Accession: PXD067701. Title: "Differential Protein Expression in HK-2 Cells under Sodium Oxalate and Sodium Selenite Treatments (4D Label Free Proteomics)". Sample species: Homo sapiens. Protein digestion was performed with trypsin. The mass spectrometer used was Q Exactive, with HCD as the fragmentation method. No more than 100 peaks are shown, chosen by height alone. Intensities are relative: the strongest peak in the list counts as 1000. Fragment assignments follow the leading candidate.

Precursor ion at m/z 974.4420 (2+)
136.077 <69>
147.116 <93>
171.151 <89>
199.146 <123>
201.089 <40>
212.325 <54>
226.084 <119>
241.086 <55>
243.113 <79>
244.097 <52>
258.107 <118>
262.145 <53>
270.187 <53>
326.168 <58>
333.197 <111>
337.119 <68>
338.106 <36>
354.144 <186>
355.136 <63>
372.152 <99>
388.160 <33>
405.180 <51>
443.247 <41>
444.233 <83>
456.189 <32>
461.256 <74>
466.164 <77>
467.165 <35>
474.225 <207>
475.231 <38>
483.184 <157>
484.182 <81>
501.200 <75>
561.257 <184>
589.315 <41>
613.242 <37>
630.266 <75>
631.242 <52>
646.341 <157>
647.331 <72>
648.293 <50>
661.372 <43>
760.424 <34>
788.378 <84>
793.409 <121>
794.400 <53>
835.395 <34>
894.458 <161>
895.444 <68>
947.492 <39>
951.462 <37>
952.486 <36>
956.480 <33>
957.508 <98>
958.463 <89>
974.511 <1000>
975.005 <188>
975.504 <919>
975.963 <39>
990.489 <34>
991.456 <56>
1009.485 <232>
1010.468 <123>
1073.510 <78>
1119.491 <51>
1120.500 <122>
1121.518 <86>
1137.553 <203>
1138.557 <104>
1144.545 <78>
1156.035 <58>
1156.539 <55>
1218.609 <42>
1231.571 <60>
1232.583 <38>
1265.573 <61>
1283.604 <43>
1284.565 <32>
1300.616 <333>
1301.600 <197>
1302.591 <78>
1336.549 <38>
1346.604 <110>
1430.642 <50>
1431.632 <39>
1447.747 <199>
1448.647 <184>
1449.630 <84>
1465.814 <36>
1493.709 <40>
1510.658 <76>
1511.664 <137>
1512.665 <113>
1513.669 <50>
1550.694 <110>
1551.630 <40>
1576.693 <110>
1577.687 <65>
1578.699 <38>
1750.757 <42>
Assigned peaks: 147.12 y(1) +K, 333.20 y(2) +W, 461.26 y(3) +Q, 589.32 y(4) +Q, 646.34 y(5) +G, 793.41 y(6) +F, 894.46 y(7) +T, 1009.49 y(8) +D, 1137.55 y(9) +Q, 1300.62 y(10) +Y, 244.10 b(2) +EN, 372.15 b(3) +Q, 501.20 b(4) +E, 443.25 y(3)-H2O, 444.23 y(3)-NH3, 1430.64 y(11)-NH3, 226.08 b(2)-H2O, 354.14 b(3)-H2O, 483.18 b(4)-H2O, 630.27 b(5)-H2O, 631.24 b(5)-NH3, 405.18 int. QEF, 136.08 imm. Y, 1138.56 y(9) isotope
Sequences that fit:
- ENQEFYQDTFGQQWK - near certain, 99%
Calculated mass: 1946.8435 Da
From protein: Heterogeneous nuclear ribonucleoprotein Q (SYNCRIP, O60506)
Taxon: Homo sapiens
Measured neutral mass: 1946.869 Da
Peptide ends: one end was not made by the enzyme